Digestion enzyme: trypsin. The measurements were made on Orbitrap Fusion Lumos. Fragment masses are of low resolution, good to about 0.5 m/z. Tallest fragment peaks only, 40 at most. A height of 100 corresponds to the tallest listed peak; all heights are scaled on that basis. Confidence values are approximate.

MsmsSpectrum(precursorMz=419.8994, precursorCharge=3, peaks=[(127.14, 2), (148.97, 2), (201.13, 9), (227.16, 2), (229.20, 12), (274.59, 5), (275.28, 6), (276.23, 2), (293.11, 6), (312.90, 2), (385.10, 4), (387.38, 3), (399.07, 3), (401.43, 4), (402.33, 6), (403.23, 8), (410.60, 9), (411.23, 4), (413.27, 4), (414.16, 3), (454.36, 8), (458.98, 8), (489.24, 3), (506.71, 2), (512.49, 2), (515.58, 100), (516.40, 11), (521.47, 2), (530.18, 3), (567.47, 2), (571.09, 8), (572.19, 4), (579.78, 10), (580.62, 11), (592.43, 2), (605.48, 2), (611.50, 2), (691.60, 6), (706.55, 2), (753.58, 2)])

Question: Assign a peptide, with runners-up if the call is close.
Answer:
* VELYDAIGHLK, 99%

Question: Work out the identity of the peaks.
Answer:
y9++: 515.58
b2+: 229.20
y10++: 579.78
a2+: 201.13
y8++: 458.98
y10-H2O++: 571.09
y4+: 454.36
y7+: 753.58
y5+: 567.47

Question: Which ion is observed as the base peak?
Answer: The peak at m/z 515.58 is the ion y9++, which here means the last 9 residues (LYDAIGHLK), charge 2+.

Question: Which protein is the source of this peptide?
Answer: EF-hand domain-containing protein (SELMODRAFT_447866, D8T2X8), residues 498 to 508 (not unique: other genes encoding it, 1).